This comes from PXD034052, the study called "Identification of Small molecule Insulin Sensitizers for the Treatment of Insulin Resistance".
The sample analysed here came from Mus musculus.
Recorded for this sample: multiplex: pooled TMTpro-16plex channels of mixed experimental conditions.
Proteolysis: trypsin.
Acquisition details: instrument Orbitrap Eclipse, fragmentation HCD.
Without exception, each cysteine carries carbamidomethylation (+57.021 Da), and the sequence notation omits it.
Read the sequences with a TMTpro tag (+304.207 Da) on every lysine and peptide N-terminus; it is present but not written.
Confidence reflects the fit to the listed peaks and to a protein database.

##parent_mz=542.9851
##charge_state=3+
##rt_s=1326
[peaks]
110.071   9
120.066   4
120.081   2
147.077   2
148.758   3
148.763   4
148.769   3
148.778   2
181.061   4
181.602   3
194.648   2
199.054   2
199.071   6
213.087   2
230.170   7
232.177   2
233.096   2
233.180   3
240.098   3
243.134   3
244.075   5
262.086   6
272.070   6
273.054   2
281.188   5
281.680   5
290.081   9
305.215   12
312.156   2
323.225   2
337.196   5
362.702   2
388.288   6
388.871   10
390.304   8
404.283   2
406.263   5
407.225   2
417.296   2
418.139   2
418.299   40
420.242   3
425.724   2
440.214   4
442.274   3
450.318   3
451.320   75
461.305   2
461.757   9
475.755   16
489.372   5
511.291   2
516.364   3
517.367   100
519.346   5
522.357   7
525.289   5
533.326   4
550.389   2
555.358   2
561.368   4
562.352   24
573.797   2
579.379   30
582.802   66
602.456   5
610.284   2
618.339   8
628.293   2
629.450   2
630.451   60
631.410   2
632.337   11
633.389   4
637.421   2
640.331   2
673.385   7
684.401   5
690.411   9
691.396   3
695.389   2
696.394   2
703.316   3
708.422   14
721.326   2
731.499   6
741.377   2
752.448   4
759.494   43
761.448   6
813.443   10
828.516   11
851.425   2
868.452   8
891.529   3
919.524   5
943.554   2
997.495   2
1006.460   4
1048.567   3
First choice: LVIECEQK 99%
Modified residues: only the fixed ones | Share of listed intensity explained: 59% | Protein match: GA-binding protein alpha chain (Gabpa, Q00422) | Protein positions: 417-424 | Order not fixed by the main ion series: none
Peak identities: internal IE 243.134 | internal EC-CO 262.086 | internal EC-H2O 272.070 | y2-NH3++ 281.680 | internal EC 290.081 | cleaved tag 305.215 | a1+ 390.304 | internal CEQ 418.139 | b1+ 418.299 | y4-H2O++ 425.724 | y1+ 451.320 | a2+ 489.372 | b2+ 517.367 | y2-H2O+ 561.368 | y2-NH3+ 562.352 | y2+ 579.379 | a3+ 602.456 | b3+ 630.451 | y3-H2O+ 690.411 | y3-NH3+ 691.396 | y3+ 708.422 | a4+ 731.499 | b4+ 759.494 | y4-NH3+ 851.425 | y4+ 868.452 | a5+ 891.529 | b5+ 919.524 | y5+ 997.495 | b6+ 1048.567